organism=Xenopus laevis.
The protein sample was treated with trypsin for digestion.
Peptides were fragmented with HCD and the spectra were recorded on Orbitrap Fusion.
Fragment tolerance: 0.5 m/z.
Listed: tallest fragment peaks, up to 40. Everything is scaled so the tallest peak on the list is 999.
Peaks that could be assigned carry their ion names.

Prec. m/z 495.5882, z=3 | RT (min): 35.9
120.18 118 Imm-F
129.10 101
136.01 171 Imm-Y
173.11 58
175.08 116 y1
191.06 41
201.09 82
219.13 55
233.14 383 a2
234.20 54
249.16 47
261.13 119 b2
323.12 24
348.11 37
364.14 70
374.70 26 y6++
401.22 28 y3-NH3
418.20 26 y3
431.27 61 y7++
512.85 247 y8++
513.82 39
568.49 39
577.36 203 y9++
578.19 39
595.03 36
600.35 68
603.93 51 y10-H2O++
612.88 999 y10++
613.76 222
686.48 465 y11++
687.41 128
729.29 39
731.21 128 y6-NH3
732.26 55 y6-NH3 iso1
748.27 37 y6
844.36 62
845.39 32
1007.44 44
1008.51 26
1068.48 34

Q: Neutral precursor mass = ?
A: 1483.743 Da, found by subtracting 1.00728 from the m/z and multiplying the difference by 3.

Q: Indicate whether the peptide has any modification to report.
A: None.

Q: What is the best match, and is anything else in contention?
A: LFAEYLSNESRR
Assignment confidence: 0.99
Competing matches: nothing close

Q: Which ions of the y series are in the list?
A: y1, y3, y6, y7, y8, y9, y10 and y11.